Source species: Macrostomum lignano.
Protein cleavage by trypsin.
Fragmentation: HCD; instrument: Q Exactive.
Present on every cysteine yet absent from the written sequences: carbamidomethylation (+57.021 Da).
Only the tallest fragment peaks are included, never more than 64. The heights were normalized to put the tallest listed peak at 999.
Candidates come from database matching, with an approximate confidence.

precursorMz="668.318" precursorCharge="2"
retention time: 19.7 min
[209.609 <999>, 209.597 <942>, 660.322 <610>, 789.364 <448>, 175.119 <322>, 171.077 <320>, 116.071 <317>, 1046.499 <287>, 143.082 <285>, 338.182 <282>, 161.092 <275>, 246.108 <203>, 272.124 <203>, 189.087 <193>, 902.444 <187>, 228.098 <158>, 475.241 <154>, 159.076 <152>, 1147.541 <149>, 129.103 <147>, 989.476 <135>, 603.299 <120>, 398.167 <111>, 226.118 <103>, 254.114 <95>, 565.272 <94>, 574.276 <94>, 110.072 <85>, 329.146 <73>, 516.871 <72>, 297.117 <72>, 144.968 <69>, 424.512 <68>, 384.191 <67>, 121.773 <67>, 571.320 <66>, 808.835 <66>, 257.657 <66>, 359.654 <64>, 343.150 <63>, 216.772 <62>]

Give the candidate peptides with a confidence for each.
STTGSLEGQHYR
Posterior probability: 0.99

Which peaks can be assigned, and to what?
660.322: y5 | 789.364: y6 | 175.119: y1 | 171.077: b2-H2O | 1046.499: y9 | 338.182: y2 | 161.092: a2 | 246.108: TGS internal | 272.124: b3-H2O | 189.087: b2 | 902.444: y7 | 228.098: TGS-H2O internal | 475.241: y3 | 159.076: TG internal | 1147.541: y10 | 989.476: y8 | 603.299: y4 | 565.272: y10-H2O 2+ | 574.276: y10 2+ | 110.072: H immonium | 329.146: b4-H2O

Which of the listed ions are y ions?
y1, y2, y3, y4, y5, y6, y7, y8, y9 and y10.

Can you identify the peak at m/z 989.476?
At m/z 989.476 the ion is y8, which denotes the last 8 residues (SLEGQHYR), charge 1+.

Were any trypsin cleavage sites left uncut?
No.